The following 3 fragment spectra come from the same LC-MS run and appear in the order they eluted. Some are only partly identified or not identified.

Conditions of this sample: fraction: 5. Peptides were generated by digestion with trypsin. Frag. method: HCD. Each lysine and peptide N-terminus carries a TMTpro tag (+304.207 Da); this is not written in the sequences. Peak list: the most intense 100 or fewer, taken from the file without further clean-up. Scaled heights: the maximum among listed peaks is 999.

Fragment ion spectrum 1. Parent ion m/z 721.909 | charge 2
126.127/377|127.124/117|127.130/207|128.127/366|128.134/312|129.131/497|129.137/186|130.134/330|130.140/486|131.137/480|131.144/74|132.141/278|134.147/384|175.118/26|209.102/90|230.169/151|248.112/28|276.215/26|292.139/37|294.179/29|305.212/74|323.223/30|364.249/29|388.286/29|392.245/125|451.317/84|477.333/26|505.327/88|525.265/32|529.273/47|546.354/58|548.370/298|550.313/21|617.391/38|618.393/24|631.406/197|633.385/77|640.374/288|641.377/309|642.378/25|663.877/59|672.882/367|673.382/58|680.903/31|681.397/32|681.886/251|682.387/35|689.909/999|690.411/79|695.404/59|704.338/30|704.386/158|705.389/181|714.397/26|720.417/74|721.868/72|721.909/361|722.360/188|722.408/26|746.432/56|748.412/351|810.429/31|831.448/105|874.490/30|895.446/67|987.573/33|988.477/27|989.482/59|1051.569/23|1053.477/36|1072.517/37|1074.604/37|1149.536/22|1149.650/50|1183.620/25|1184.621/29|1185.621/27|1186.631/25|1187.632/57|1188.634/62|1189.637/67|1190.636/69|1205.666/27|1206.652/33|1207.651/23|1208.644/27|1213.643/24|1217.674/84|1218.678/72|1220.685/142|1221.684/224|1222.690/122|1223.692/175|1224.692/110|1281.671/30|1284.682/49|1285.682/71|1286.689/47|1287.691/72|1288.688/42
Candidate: SLQDPM(ox)K - 0.60; alternatively SLQDM(ox)PK - 0.30
The order of two neighbouring residues is in doubt.
Annotation, taking the likeliest candidate: 451.32 y1, 695.40 y3, 810.43 y4, 1051.57 y6, 392.25 b1, 505.33 b2, 633.39 b3, 748.41 b4, 631.41 y3-CH4SO, 746.43 y4-CH4SO, 874.49 y5-CH4SO, 987.57 y6-CH4SO, 364.25 a1, 477.33 a2, 720.42 a4, 689.91 precursor-CH4SO(2+), 721.91 precursor(2+), 305.21 whole tag, 126.13 tag reporter, 127.12 tag reporter, 127.13 tag reporter, 128.13 tag reporter, 128.13 tag reporter, 129.13 tag reporter, 129.14 tag reporter, 130.13 tag reporter, 130.14 tag reporter, 131.14 tag reporter, 131.14 tag reporter, 132.14 tag reporter, 134.15 tag reporter, 690.41 precursor-CH4SO(2+) M+1, 722.41 precursor(2+) M+1

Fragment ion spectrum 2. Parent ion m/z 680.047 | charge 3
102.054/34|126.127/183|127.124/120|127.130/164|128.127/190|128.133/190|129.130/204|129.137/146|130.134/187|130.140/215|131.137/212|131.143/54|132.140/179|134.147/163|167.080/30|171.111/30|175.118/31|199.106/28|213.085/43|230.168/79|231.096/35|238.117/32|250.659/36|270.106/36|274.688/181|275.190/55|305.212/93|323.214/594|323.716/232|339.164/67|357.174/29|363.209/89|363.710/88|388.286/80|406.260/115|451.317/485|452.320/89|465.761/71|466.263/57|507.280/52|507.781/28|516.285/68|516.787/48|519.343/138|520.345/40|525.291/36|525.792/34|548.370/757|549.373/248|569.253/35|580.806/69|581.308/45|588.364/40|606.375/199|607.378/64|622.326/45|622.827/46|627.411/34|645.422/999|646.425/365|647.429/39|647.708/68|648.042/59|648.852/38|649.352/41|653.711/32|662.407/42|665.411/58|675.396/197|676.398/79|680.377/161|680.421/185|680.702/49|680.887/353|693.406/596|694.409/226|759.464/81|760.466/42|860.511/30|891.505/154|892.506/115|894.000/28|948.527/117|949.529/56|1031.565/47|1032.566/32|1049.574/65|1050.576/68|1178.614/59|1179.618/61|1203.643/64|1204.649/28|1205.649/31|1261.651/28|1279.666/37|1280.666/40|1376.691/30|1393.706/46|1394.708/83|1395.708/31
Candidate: TLSSPTGTETNPPK - 0.99
Annotation: 451.32 y1, 548.37 y2, 274.69 y2(2+), 645.42 y3, 323.21 y3(2+), 759.46 y4, 860.51 y5, 406.26 b1, 519.34 b2, 606.38 b3, 693.41 b4, 891.51 b6, 948.53 b7, 1049.57 b8, 1178.61 b9, 1279.67 b10, 1393.71 b11, 627.41 y3-H2O, 588.36 b3-H2O, 675.40 b4-H2O, 1031.57 b8-H2O, 1261.65 b10-H2O, 1376.69 b11-NH3, 665.41 a4, 171.11 PT-CO internal, 199.11 PT internal, 213.09 TE-H2O internal, 231.10 TE internal, 357.17 PTGT internal, 102.05 Imm-E, 305.21 whole tag, 126.13 tag reporter, 127.12 tag reporter, 127.13 tag reporter, 128.13 tag reporter, 128.13 tag reporter, 129.13 tag reporter, 129.14 tag reporter, 130.13 tag reporter, 130.14 tag reporter, 131.14 tag reporter, 131.14 tag reporter, 132.14 tag reporter, 134.15 tag reporter, 275.19 y2(2+) M+1, 323.72 y3(2+) M+1, 452.32 y1 M+1, 520.35 b2 M+1, 549.37 y2 M+1, 607.38 b3 M+1, 646.43 y3 M+1, 647.43 y3 M+2, 676.40 b4-H2O M+1, 694.41 b4 M+1, 760.47 y4 M+1, 892.51 b6 M+1, 949.53 b7 M+1, 1032.57 b8-H2O M+1, 1050.58 b8 M+1, 1179.62 b9 M+1, 1280.67 b10 M+1

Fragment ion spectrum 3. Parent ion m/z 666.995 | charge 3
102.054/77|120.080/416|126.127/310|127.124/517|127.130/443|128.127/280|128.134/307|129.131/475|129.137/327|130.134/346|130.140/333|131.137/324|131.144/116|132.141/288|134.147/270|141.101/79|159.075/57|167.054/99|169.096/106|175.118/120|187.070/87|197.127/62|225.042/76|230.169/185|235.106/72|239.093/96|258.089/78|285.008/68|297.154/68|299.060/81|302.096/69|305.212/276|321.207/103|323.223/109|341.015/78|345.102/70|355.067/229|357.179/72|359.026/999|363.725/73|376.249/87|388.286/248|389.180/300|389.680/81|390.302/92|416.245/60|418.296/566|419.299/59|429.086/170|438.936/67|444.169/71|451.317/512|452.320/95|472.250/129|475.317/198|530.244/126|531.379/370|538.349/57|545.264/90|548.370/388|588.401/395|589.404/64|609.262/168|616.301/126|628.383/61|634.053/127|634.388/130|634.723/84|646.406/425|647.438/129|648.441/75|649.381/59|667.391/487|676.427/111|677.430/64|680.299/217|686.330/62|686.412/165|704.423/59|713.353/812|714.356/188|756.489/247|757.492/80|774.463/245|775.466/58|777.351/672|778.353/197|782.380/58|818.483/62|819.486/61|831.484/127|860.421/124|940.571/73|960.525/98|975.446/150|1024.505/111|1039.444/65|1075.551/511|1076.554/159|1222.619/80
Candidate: ILDQGEDFPASEM(ox)AR - 0.99
Annotation: 175.12 y1, 609.26 y5, 680.30 y6, 777.35 y7, 389.18 y7(2+), 1039.44 y9, 418.30 b1, 531.38 b2, 646.41 b3, 774.46 b4, 831.48 b5, 960.53 b6, 1075.55 b7, 1222.62 b8, 545.26 y5-CH4SO, 616.30 y6-CH4SO, 713.35 y7-CH4SO, 357.18 y7-CH4SO(2+), 860.42 y8-CH4SO, 975.45 y9-CH4SO, 390.30 a1, 302.10 GED internal, 102.05 Imm-E, 120.08 Imm-F, 305.21 whole tag, 126.13 tag reporter, 127.12 tag reporter, 127.13 tag reporter, 128.13 tag reporter, 128.13 tag reporter, 129.13 tag reporter, 129.14 tag reporter, 130.13 tag reporter, 130.14 tag reporter, 131.14 tag reporter, 131.14 tag reporter, 132.14 tag reporter, 134.15 tag reporter, 389.68 y7(2+) M+1, 419.30 b1 M+1, 714.36 y7-CH4SO M+1, 775.47 b4 M+1, 778.35 y7 M+1, 1076.55 b7 M+1